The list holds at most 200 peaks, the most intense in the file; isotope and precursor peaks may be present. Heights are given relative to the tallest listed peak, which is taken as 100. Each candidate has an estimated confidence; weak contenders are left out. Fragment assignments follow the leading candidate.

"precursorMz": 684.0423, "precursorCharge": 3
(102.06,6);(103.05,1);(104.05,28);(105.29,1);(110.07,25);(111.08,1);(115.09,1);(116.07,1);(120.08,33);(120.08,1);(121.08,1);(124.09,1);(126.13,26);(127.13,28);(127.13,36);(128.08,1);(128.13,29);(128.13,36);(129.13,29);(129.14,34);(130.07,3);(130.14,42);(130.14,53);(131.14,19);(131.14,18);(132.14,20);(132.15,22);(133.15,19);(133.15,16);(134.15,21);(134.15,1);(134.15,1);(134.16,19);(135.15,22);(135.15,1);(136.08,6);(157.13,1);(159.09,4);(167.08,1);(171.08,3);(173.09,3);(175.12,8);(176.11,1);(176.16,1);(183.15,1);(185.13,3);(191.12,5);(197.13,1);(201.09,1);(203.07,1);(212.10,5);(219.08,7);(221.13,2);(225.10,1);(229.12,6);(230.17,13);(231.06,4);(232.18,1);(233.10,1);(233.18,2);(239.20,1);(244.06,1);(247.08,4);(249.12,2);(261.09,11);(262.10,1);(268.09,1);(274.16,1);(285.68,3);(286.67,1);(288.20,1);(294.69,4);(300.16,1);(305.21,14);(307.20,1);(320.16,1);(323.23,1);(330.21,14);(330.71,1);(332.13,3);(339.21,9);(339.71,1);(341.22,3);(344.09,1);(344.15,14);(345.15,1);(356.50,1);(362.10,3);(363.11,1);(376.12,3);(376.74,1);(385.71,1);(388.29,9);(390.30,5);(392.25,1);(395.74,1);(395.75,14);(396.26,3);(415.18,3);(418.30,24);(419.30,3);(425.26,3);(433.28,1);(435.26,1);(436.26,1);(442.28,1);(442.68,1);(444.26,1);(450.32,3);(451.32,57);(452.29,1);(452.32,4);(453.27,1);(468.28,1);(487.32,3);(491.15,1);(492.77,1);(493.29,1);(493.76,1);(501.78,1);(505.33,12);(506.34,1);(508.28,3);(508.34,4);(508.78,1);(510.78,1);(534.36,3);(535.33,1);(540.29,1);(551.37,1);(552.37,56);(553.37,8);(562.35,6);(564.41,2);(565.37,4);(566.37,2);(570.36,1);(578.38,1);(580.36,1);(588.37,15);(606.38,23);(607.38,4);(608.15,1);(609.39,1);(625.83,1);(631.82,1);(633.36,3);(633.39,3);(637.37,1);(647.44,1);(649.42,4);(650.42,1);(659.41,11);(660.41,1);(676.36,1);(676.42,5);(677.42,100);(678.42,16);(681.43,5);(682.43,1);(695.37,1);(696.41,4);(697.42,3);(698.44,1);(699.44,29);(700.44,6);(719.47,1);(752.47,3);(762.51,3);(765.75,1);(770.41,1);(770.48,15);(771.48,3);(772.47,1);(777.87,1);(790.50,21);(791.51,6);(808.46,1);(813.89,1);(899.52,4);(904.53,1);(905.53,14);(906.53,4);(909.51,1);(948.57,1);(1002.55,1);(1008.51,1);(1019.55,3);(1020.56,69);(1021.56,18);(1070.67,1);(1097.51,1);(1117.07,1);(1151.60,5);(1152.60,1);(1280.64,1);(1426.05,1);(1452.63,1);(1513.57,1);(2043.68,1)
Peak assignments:
| m/z | ion |
|---|---|
| 451.32 | y1 |
| 552.37 | y2 |
| 699.44 | y3 |
| 770.48 | y4 |
| 899.52 | y5 |
| 418.30 | b1 |
| 505.33 | b2 |
| 606.38 | b3 |
| 677.42 | b4 |
| 790.50 | b5 |
| 905.53 | b6 |
| 1020.56 | b7 |
| 1151.60 | b8 |
| 1280.64 | b9 |
| 534.36 | y2-18 |
| 681.43 | y3-18 |
| 341.22 | y3-18^2 |
| 752.47 | y4-18 |
| 376.74 | y4-18^2 |
| 487.32 | b2-18 |
| 588.37 | b3-18 |
| 659.41 | b4-18 |
| 1002.55 | b7-18 |
| 390.30 | a1 |
| 578.38 | a3 |
| 649.42 | a4 |
| 762.51 | a5 |
| 157.13 | internal AI-28 |
| 173.09 | internal TA |
| 185.13 | internal AI |
| 201.09 | internal EA |
| 203.07 | internal DD-28 |
| 219.08 | internal DM-28 |
| 221.13 | internal FT-28 |
| 229.12 | internal ID |
| 231.06 | internal DD |
| 233.10 | internal ME-28 |
| 247.08 | internal DM |
| 249.12 | internal FT |
| 261.09 | internal ME |
| 300.16 | internal AID |
| 320.16 | internal AFT |
| 332.13 | internal MEA |
| 344.15 | internal IDD |
| 362.10 | internal DDM |
| 376.12 | internal DME |
| 415.18 | internal AIDD |
| 491.15 | internal DDME |
| 102.06 | imm E |
| 104.05 | imm M |
| 120.08 | imm F |
| 305.21 | cleaved tag |
| 126.13 | reporter ion |
| 127.13 | reporter ion |
| 127.13 | reporter ion |
| 128.13 | reporter ion |
| 128.13 | reporter ion |
| 129.13 | reporter ion |
| 129.14 | reporter ion |
| 130.14 | reporter ion |
| 130.14 | reporter ion |
| 131.14 | reporter ion |
| 131.14 | reporter ion |
| 132.14 | reporter ion |
| 132.15 | reporter ion |
| 133.15 | reporter ion |
| 133.15 | reporter ion |
| 134.15 | reporter ion |
| 134.15 | reporter ion |
| 134.15 | reporter ion |
| 134.16 | reporter ion |
| 135.15 | reporter ion |
| 135.15 | reporter ion |
| 121.08 | imm F 13C |
| 262.10 | internal ME 13C |
| 345.15 | internal IDD 13C |
| 363.11 | internal DDM 13C |
| 419.30 | b1 13C |
| 452.32 | y1 13C |
| 506.34 | b2 13C |
| 553.37 | y2 13C |
| 607.38 | b3 13C |
| 650.42 | a4 13C |
| 660.41 | b4-18 13C |
| 678.42 | b4 13C |
| 682.43 | y3-18 13C |
| 700.44 | y3 13C |
| 771.48 | y4 13C |
| 791.51 | b5 13C |
| 906.53 | b6 13C |
| 1021.56 | b7 13C |
| 1152.60 | b8 13C |
Proposed peptide: (+304.21)-ISTAIDDMEAFTK(+304.21) (prob. 0.99)
Formula: C78[13C]14H150N16[15N]4O29S
Calculated monoisotopic mass: 2049.0949 Da
Precursor error: +4.9 ppm
Intensity explained: 83%
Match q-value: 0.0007
From protein: Deoxynucleoside triphosphate triphosphohydrolase SAMHD1 (Samhd1, Q60710)
Location: 452-464
Observed mass: 2049.105 Da

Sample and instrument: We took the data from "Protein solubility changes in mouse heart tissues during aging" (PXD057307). The sample material stems from Mus musculus. Enzyme used for proteolysis: trypsin. The mass spectrometer used was Q Exactive HF, with HCD as the fragmentation method.